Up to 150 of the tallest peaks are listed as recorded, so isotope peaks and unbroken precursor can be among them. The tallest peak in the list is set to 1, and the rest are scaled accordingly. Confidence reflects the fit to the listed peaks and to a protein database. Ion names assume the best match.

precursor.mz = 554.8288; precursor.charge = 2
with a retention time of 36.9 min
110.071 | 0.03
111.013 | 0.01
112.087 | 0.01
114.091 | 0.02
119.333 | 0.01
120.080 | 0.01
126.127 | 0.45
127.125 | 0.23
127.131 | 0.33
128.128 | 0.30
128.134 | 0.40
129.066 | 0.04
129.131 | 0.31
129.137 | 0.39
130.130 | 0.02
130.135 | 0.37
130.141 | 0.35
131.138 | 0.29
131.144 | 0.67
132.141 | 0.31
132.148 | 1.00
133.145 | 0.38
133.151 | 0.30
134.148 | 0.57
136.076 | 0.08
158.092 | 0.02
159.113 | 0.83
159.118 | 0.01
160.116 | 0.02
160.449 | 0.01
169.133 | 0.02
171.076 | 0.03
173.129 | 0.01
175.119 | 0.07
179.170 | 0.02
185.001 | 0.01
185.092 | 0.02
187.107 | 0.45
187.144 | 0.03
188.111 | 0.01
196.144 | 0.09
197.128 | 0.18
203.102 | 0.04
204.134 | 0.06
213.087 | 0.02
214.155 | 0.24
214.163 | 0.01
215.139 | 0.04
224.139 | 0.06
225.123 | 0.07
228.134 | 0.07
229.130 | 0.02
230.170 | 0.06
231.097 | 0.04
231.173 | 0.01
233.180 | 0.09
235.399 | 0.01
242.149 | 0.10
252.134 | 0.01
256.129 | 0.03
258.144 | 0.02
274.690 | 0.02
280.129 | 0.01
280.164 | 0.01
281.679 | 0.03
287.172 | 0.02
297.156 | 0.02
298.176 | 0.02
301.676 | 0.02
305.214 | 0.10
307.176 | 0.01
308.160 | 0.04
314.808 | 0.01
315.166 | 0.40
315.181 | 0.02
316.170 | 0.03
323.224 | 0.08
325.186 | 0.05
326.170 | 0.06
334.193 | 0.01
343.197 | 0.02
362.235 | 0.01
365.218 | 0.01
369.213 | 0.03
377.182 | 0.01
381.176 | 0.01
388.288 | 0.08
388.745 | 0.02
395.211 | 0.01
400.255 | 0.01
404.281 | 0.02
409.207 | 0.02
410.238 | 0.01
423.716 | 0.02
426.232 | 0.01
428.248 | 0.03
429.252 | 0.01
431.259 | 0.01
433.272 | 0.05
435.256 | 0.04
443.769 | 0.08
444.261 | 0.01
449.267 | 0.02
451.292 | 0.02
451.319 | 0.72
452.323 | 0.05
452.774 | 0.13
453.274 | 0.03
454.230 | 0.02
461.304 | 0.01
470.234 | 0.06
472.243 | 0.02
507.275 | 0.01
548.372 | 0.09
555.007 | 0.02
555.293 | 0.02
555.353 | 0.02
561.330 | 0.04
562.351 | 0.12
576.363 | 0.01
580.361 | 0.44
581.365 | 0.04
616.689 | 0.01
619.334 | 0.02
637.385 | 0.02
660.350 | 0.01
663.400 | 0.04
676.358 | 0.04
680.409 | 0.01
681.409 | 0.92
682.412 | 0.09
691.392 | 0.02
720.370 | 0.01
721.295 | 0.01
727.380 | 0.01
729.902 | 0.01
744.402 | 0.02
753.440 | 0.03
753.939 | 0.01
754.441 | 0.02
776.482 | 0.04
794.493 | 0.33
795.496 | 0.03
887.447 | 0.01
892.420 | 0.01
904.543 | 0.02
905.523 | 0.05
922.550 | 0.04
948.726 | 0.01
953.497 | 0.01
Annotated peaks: 451.319: y1, 580.361: y2, 681.409: y3, 794.493: y4, 922.550: y5, 187.107: b2, 315.166: b3, 428.248: b4, 562.351: y2-H2O, 663.400: y3-H2O, 776.482: y4-H2O, 388.745: y4-H2O++, 904.543: y5-H2O, 905.523: y5-NH3, 452.774: y5-H2O++, 297.156: b3-H2O, 410.238: b4-H2O, 159.113: a2, 287.172: a3, 400.255: a4, 187.144: LT-CO internal, 197.128: LT-H2O internal, 203.102: TE-CO internal, 213.087: TE-H2O internal, 214.155: QL-CO internal, 215.139: LT internal, 228.134: VQ internal, 231.097: TE internal, 242.149: QL internal, 325.186: QLT-H2O internal, 343.197: QLT internal, 472.243: QLTE internal, 305.214: cleaved tag, 126.127: reporter, 127.125: reporter, 127.131: reporter, 128.128: reporter, 128.134: reporter, 129.131: reporter, 129.137: reporter, 130.130: reporter, 130.135: reporter, 130.141: reporter, 131.138: reporter, 131.144: reporter, 132.141: reporter, 132.148: reporter, 133.145: reporter, 133.151: reporter, 134.148: reporter, 160.116: a2 iso1, 188.111: b2 iso1, 316.170: b3 iso1, 429.252: b4 iso1, 452.323: y1 iso1, 453.274: y5-H2O++ iso1, 581.365: y2 iso1, 682.412: y3 iso1, 795.496: y4 iso1
Suggested sequence: SVQLTEK(tmtpro)
Match confidence: very high
Mods: a TMTpro tag on K7 | Molecular formula: C42[13C]7H86N10[15N]2O16 | Mass error: -2.7 ppm | Matched intensity: 84% | Backbone bonds with an ion: 5 of 6 | Order not fixed by the main ion series: S1-V2

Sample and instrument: Sample species: Homo sapiens. enzyme=trypsin. The fragmentation method was HCD, and the measurements were made on Orbitrap Exploris 480.